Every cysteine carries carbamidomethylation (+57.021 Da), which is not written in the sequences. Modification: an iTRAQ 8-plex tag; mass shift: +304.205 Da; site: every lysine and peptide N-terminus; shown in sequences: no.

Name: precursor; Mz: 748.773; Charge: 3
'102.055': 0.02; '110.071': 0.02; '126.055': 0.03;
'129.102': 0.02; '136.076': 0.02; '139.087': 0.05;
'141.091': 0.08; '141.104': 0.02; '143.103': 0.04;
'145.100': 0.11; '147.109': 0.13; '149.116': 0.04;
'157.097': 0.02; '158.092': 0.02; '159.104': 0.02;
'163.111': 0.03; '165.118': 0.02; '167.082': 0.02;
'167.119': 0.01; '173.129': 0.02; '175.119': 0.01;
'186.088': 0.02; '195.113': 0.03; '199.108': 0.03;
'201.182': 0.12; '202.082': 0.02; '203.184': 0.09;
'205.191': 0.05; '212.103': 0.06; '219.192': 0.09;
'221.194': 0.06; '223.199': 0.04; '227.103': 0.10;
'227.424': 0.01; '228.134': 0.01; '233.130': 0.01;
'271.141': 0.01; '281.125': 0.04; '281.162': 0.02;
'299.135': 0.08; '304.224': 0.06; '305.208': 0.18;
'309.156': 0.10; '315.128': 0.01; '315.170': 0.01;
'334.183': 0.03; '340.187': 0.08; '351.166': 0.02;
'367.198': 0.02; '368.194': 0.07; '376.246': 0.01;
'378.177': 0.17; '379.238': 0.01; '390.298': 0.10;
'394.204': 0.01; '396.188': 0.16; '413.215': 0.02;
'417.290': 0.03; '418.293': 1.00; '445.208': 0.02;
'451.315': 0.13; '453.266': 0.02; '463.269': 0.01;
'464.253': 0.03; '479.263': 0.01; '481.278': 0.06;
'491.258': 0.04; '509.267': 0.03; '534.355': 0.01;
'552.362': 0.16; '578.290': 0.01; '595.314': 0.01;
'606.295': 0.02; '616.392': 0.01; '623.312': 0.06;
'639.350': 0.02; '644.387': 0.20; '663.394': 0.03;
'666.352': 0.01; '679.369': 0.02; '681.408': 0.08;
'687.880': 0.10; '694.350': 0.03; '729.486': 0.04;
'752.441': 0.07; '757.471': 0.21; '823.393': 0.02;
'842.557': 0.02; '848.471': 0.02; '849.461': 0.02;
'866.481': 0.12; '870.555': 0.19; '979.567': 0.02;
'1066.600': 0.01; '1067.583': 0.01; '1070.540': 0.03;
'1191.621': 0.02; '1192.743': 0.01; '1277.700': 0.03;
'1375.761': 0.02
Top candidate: IPELLPPNSINAETK (0.99)
Modified residues: only the fixed ones
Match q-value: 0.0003
Observed mass: 2243.297 Da
Order not shown by the fragments: P2-E3, P7-N8
Labelled peaks: 102.055 -> immonium E, 158.092 -> int NA-CO, 186.088 -> int NA, 195.113 -> int PP, 199.108 -> int PE-CO, 202.082 -> int NS, 212.103 -> int PN, 227.103 -> int PE, 228.134 -> int IN, 281.125 -> int PNS-H2O, 299.135 -> int PNS, 309.156 -> int PPN, 315.128 -> int NAE, 340.187 -> int PEL, 390.298 -> a1, 396.188 -> int PPNS, 418.293 -> b1, 451.315 -> y1, 453.266 -> int PELL, 481.278 -> y6-H2O++, 509.267 -> int PPNSI, 534.355 -> y2-H2O, 552.362 -> y2, 616.392 -> a3, 623.312 -> int PPNSIN, 639.350 -> y9++, 644.387 -> b3, 663.394 -> y3-H2O, 679.369 -> y10-NH3++, 681.408 -> y3, 687.880 -> y10++, 752.441 -> y4, 757.471 -> b4, 842.557 -> a5, 848.471 -> y5-H2O, 849.461 -> y5-NH3, 866.481 -> y5, 870.555 -> b5, 979.567 -> y6, 1066.600 -> y7, 1277.700 -> y9

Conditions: The sample was sourced from Capra hircus. The sample: strain: Anhui white goat; material: ovary; itraq mix: prepubertal and pubertal ovaries. The protease used was trypsin. Mass spectrometer: Q Exactive HF.